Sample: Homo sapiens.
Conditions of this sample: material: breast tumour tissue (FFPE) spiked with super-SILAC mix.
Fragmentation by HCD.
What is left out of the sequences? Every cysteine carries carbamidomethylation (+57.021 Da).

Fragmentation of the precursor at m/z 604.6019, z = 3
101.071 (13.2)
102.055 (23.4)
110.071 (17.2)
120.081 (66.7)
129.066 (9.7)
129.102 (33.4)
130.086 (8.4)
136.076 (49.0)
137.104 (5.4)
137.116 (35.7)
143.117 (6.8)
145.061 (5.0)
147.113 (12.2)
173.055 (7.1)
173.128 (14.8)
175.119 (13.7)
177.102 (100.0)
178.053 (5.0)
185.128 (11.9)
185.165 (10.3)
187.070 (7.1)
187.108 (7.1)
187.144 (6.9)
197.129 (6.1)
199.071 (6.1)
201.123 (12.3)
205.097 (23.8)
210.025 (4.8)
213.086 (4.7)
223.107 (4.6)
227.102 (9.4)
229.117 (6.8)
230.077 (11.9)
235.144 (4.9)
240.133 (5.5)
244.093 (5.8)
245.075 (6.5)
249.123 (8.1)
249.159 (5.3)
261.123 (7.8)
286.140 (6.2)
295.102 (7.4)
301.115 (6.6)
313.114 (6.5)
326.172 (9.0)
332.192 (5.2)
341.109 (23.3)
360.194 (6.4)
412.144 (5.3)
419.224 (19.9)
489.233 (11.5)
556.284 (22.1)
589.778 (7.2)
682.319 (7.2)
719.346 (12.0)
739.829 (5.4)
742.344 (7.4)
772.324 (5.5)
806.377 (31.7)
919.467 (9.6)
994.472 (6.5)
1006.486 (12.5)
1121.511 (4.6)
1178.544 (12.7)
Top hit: GFEDGGAGDSLSYHSGQK (near certain, 99%)
Formula: C76H110N22O30 | Monoisotopic mass: 1810.7758 Da | Error: +4.4 ppm | Intensity explained: 67% | Cleavages seen: 13 of 17 | Taxon: Homo sapiens | Precursor neutral mass: 1810.784 Da
Assignments: a2 = 177.102 | immonium F = 120.081 | immonium Y = 136.076 | y1-18 = 129.102 | y7 = 806.377 | b2 = 205.097 | immonium E = 102.055 | y5 = 556.284 | y4 = 419.224 | immonium H = 110.071 | internal-SL-28 = 173.128 | immonium Q = 101.071 | y11 = 1178.544 | y9 = 1006.486 | internal-SL = 201.123 | y1 = 147.113 | y6 = 719.346 | internal-DGG = 230.077 | internal-GA = 129.066 | y8 = 919.467 | y1-17 = 130.086 | y11^2+ = 589.778 | y14^2+ = 682.319 | internal-DG = 173.055 | internal-DGGA = 301.115 | internal-ED = 245.075 | internal-AGD = 244.093 | y15^2+ = 739.829 | y3 = 332.192 | internal-SG = 145.061 | y10 = 1121.511